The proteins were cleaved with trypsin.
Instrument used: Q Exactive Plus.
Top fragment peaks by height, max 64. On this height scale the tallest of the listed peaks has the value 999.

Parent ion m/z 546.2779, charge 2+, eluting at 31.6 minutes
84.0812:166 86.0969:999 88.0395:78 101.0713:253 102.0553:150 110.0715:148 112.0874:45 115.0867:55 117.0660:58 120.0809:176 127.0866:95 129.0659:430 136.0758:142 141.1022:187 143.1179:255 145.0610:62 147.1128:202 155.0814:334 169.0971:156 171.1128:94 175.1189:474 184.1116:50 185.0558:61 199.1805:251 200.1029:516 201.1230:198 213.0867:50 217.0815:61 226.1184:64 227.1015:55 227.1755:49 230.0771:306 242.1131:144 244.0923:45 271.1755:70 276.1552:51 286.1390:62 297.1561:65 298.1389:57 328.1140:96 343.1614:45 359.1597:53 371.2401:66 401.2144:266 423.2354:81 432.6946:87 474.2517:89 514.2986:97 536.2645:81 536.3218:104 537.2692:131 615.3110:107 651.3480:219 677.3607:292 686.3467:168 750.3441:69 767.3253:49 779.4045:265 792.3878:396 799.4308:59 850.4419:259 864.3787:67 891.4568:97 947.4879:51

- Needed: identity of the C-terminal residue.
  R (arginine).

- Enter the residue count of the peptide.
  10 amino acid residues.

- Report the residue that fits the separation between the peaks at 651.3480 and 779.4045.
  The gap is 128.0565, which matches glutamine (Q), residue mass 128.0586.

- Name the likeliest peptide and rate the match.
  SGPAQDLTFR
Estimated probability: 99%

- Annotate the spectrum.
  [(86.10, "immonium L/I"), (88.04, "immonium D"), (101.07, "immonium Q"), (112.09, "immonium R-NH3"), (117.07, "a2"), (120.08, "immonium F"), (145.06, "b2"), (175.12, "y1"), (226.12, "int. GPA"), (242.11, "b3"), (297.16, "int. PAQ"), (423.24, "y3"), (474.25, "y8++"), (536.32, "y4"), (537.27, "prec-H2O++"), (651.35, "y5"), (779.40, "y6"), (850.44, "y7"), (947.49, "y8")]